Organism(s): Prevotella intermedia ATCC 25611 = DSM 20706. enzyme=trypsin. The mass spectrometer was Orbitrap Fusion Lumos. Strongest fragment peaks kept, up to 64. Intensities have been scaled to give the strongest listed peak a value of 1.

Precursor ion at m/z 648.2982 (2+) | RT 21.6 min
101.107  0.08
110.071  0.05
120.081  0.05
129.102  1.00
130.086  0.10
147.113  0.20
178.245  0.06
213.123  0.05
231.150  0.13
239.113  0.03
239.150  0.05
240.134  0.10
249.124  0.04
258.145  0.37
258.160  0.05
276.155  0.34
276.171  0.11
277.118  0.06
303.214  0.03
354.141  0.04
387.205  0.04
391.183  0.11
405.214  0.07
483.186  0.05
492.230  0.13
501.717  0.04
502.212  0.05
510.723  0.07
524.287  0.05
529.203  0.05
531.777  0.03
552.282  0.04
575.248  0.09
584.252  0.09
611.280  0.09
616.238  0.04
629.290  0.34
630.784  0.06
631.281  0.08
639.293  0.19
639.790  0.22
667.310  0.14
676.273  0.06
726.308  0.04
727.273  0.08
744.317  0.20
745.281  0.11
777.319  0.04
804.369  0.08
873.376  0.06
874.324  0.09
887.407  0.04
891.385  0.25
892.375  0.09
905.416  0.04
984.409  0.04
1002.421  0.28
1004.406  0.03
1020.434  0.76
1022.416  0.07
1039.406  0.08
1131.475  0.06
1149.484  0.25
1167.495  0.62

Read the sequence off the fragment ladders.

The precursor ion at m/z 648.2982 carries charge 2+, so its neutral mass is 1294.582 Da.

y ladder from the C-terminus, baseline water + proton = 19.018:
y1 147.113: +128.095 = K
y2 276.155: +129.042 = E
y3 391.183: +115.028 = D
y4 492.230: +101.047 = T
y5 629.290: +137.060 = H
y6 744.317: +115.027 = a mass that would fit D
y7 891.385: +147.068 = F
y9 1167.495: +276.110 = possibly E + F
From the final y ion to the full peptide (MH+): 128.09 = K

b series, read from the N-terminus, beginning at a proton (1.007):
b2 276.171: +275.164 = possibly F + K
b3 405.214: +129.043 = E
b4 552.282: +147.068 = F
b5 667.310: +115.028 = a mass that would fit D
b6 804.369: +137.059 = H
b7 905.416: +101.047 = T
b8 1020.434: +115.018 = D
b9 1149.484: +129.050 = E
Step from the final b ion to the whole peptide (MH+ - H2O): 128.09 = K

The complement of y 1167.495 lies 147.07 from b 276.171: F

Putting the steps together: KFEF(115.028 Da)HTDEK. This is not a full sequence.

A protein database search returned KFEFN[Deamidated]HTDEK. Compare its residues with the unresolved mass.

N[Deamidated] accounts for the 115.028 gap (calc. 115.027).
Calculated mass 1294.583 Da; observed 1294.582 Da.

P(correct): 0.99
What each peak is: a1 (101.107); Imm-H (110.071); Imm-F (120.081); y1-H2O (129.102); y1-NH3 (130.086); y1 (147.113); int(HT) (239.113); int(FE-CO) (249.124); y2-H2O (258.145); b2-H2O (258.160); y2 (276.155); b2 (276.171); int(FE) (277.118); int(N[Deamidated]HT) (354.141); b3-H2O (387.205); y3 (391.183); b3 (405.214); int(HTDE) (483.186); y4 (492.230); b8-H2O++ (501.717); b8-NH3++ (502.212); b8++ (510.723); a4 (524.287); int(EFN[Deamidated]H) (529.203); b4 (552.282); b9++ (575.248); y9++ (584.252); y5-H2O (611.280); y5 (629.290); parent-H2O++ (639.293); parent-NH3++ (639.790); b5 (667.310); y6-H2O (726.308); y6 (744.317); b6 (804.369); y7-H2O (873.376); b7-H2O (887.407); y7 (891.385); b7 (905.416); b8 (1020.434); b9-H2O (1131.475); b9 (1149.484); y9 (1167.495)